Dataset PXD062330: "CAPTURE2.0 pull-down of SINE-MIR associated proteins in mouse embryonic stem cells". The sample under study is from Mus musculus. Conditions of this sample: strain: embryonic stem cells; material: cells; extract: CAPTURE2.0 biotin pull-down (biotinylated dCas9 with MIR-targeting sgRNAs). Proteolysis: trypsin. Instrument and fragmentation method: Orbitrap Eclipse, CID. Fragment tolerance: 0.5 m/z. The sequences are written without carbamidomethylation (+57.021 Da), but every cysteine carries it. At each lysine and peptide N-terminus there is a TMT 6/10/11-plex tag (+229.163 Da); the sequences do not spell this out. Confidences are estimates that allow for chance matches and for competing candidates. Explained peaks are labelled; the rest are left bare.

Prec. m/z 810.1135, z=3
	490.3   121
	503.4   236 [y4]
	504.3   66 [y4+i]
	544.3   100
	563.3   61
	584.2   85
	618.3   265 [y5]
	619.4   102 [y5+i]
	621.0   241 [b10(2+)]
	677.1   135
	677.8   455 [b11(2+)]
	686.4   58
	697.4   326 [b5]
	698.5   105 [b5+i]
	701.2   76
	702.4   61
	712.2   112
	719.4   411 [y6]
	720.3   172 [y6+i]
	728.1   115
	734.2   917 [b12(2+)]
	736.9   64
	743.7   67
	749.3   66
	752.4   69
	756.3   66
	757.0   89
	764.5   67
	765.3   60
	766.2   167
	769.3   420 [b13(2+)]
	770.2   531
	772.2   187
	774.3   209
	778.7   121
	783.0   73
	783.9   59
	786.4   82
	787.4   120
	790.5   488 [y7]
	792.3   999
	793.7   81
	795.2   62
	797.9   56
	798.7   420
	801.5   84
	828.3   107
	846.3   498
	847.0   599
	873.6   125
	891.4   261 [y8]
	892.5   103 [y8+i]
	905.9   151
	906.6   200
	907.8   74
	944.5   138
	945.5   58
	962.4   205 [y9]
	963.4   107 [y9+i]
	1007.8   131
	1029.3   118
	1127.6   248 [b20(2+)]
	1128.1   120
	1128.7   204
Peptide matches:
  DPAALPALFDLLATATDSQIR	highly likely
PTMs: only the fixed ones
Molecular formula: C106[13C]4H179N26[15N]O34
Mass error: -1.1 ppm
Source protein: Importin-4 (Ipo4, Q8VI75)
Residues: 34-54
Taxon: Mus musculus
Precursor neutral mass: 2427.319 Da
Residues the ladder does not order: D1-L5, P6-D10, S18-I20